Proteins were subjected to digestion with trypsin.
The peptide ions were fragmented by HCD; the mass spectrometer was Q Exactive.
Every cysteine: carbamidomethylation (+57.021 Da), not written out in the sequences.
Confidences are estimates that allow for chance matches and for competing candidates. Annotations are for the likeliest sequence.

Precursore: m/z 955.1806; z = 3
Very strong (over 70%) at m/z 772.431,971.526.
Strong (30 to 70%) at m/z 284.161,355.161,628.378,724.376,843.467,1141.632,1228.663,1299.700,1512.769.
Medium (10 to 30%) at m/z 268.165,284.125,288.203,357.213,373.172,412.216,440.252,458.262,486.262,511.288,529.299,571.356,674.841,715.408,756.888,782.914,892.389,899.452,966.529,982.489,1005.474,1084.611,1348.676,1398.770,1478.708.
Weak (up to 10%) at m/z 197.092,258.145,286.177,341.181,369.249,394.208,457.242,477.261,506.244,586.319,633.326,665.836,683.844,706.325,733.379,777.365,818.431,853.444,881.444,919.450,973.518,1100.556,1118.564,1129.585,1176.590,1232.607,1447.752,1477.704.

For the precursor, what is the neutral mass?
M = (m/z − 1.00728) × 3 = 2862.520 Da.

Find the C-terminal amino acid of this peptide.
Arginine, R.

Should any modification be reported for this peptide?
No modifications to list.

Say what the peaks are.
288.203 = y2 +IR | 571.356 = y5 +PSV | 628.378 = y6 +G | 715.408 = y7 +S | 772.431 = y8 +G | 843.467 = y9 +A | 971.526 = y10 +Q | 486.262 = y10^2+ | 1084.611 = y11 +I | 1141.632 = y12 +G | 1228.663 = y13 +S | 1299.700 = y14 +A | 1398.770 = y15 +V | 286.177 = b3 +VSV | 357.213 = b4 +A | 458.262 = b5 +T | 529.299 = b6 +A | 586.319 = b7 +G | 1118.564 = b13 | 477.261 = y10-18^2+ | 268.165 = b3-18 | 440.252 = b5-18 | 511.288 = b6-18 | 1100.556 = b13-18 | 1348.676 = b15-18 | 1447.752 = b16-18 | 258.145 = int. SVA | 284.161 = int. PSV | 341.181 = int. GPSV

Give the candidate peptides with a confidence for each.
VSVATAGGTSSSLFTVVASGIQAGSGPSVIR
Estimated confidence: 99%
Lower-ranked matches: -

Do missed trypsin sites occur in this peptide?
No missed sites.

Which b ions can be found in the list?
b3, b4, b5, b6, b7 and b13.